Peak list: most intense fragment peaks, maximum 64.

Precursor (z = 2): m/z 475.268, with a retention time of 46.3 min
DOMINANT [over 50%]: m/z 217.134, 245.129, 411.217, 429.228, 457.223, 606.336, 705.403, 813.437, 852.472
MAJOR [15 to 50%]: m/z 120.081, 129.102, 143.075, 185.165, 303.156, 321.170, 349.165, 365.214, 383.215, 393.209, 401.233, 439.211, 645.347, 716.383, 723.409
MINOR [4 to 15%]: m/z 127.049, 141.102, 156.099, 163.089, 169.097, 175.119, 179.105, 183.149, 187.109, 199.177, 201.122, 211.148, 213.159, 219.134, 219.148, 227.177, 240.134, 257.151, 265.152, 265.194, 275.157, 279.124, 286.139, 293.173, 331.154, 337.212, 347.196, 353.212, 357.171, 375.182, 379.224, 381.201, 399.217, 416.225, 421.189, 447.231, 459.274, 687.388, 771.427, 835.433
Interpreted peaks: y1 at 175.119, y5 at 606.336, y6 at 705.403, y7 at 852.472, b2 at 245.129, a2 at 217.134, immonium F at 120.081
Best hit: PFVFNLGR [confident, 99%]
Modifications: none
Molecular formula: C46H68N12O10
Share of listed intensity explained: 31%
Bond coverage: 4 of 7
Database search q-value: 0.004

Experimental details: Digestion: trypsin.